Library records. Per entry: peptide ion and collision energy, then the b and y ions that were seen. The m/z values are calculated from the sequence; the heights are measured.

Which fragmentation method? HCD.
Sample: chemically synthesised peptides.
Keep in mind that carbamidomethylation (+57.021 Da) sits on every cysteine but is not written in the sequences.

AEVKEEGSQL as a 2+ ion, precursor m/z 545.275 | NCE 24
132.1019   32 = y1, 201.0870   100 = b2, 260.1605   23 = y2, 300.1554   20 = b3, 347.1925   6 = y3, 372.1821   4 = b7++, 404.2140   10 = y4, 415.6982   18 = b8++
428.2504   4 = b4, 445.2349   9 = y8++, 479.7274   59 = b9++, 509.7562   4 = y9++, 533.2566   4 = y5, 557.2930   8 = b5, 662.2991   4 = y6, 686.3356   28 = b6
743.3570   21 = b7, 790.3941   30 = y7, 830.3890   42 = b8, 889.4625   53 = y8, 958.4476   46 = b9, 1018.5051   1 = y9

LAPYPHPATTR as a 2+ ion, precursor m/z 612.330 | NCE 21
185.1284   2 = b2, 282.1812   1 = b3, 390.2116   8 = y7++, 445.2445   3 = b4, 520.2696   100 = y9++, 545.3042   3 = y5, 555.7881   7 = y10++, 679.3562   1 = b6
779.4158   14 = y7, 942.4792   1 = y8, 1039.5320   4 = y9

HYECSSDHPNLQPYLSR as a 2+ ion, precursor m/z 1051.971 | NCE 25
175.1190   10 = y1, 301.1295   21 = b2, 430.1721   7 = b3, 590.2028   6 = b4, 635.3511   67 = y5, 677.2348   7 = b5, 763.4097   19 = y6, 837.3887   21 = y14++
879.2938   91 = b7, 901.9100   47 = y15++, 983.4416   74 = y16++, 990.5367   7 = y8, 1016.3527   71 = b8, 1087.5895   91 = y9, 1224.6484   100 = y10, 1227.4484   8 = b10
1340.5325   14 = b11, 1468.5909   34 = b12, 1513.7394   6 = y13, 1673.7700   10 = y14, 1802.8126   11 = y15, 1928.8232   9 = b16

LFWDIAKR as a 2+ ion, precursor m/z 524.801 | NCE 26
175.1190   7 = y1, 261.1598   30 = b2, 303.2139   3 = y2, 374.2510   10 = y3, 394.7243   56 = y6++, 447.2391   3 = b3, 468.2585   42 = y7++, 487.3351   15 = y4
562.2660   7 = b4, 602.3621   31 = y5, 675.3501   1 = b5, 746.3872   1 = b6, 788.4413   100 = y6, 935.5098   11 = y7

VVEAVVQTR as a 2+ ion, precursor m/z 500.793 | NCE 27
175.1190   2 = y1, 199.1441   58 = b2, 252.1505   2 = y4++, 276.1666   6 = y2, 301.6847   2 = y5++, 328.1867   14 = b3, 399.2238   17 = b4, 401.7245   2 = y7++
404.2252   17 = y3, 451.2587   4 = y8++, 498.2922   5 = b5, 503.2936   38 = y4, 602.3621   25 = y5, 673.3992   37 = y6, 802.4418   100 = y7, 901.5101   5 = y8

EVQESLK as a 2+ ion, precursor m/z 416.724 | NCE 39
147.1128   100 = y1, 260.1969   23 = y2, 347.2289   35 = y3, 476.2715   18 = y4, 604.3301   12 = y5

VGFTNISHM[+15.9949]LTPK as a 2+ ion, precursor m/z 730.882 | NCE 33
147.1128   15 = y1, 157.0972   11 = b2, 244.1656   100 = y2, 304.1656   11 = b3, 345.2133   19 = y3, 405.2133   7 = b4, 458.2973   4 = y4, 502.2369   11 = b9++
519.2562   6 = b5, 528.7789   5 = y9++, 579.3028   15 = y10++, 605.3327   9 = y5, 632.3402   7 = b6, 652.8370   10 = y11++, 681.3477   21 = y12++, 742.3916   12 = y6
829.4236   44 = y7, 856.4312   5 = b8, 942.5077   12 = y8, 1003.4666   7 = b9, 1056.5507   16 = y9, 1116.5507   4 = b10, 1157.5983   12 = y10, 1217.5983   12 = b11
1304.6667   2 = y11

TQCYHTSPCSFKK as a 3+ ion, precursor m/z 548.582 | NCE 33
147.1128   40 = y1, 230.1135   57 = b2, 275.2078   23 = y2, 383.6995   35 = y6++, 390.1442   7 = b3, 422.2762   7 = y3, 427.2155   5 = y7++, 477.7393   4 = y8++
509.3082   16 = y4, 546.2687   39 = y9++, 627.8004   11 = y10++, 669.3389   15 = y5, 707.8157   100 = y11++, 766.3916   69 = y6, 771.8450   9 = y12++, 853.4236   39 = y7
878.3461   7 = b7, 954.4713   40 = y8, 1091.5303   15 = y9

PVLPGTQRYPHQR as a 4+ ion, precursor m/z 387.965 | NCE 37
175.1190   55 = y1, 197.1284   42 = b2, 220.6219   4 = y3++, 269.1483   3 = y4++, 303.1775   24 = y2, 310.2125   14 = b3, 413.8829   17 = y10+++, 428.7305   4 = y6++
440.2365   15 = y3, 492.7597   9 = y7++, 537.2892   41 = y4, 543.2836   16 = y8++, 571.7943   100 = y9++, 620.3207   83 = y10++, 676.8627   4 = y11++, 700.3525   21 = y5

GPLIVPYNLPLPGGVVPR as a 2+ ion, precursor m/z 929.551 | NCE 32
155.0815   18 = b2, 268.1656   65 = b3, 272.1717   8 = y2, 371.2401   3 = y3, 381.2496   45 = b4, 480.3181   30 = b5, 577.3708   1 = b6, 681.4042   16 = y7
689.8957   8 = y13++, 739.4299   5 = y14++, 740.4341   2 = b7, 794.4883   2 = y8, 891.5411   46 = y9, 967.5612   2 = b9, 1004.6251   6 = y10, 1118.6681   6 = y11
1281.7313   4 = y12, 1378.7842   100 = y13, 1477.8525   11 = y14, 1590.9366   1 = y15

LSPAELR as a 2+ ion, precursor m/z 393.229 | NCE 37
175.1190   30 = y1, 201.1234   9 = b2, 288.2030   68 = y2, 293.1714   31 = y5++, 417.2456   26 = y3, 488.2827   100 = y4, 585.3355   58 = y5, 672.3675   11 = y6

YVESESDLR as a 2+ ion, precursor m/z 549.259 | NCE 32
175.1190   7 = y1, 263.1390   21 = b2, 288.2030   21 = y2, 392.1816   1 = b3, 403.2299   3 = y3, 490.2620   12 = y4, 619.3046   8 = y5, 706.3366   37 = y6
835.3792   100 = y7, 934.4476   12 = y8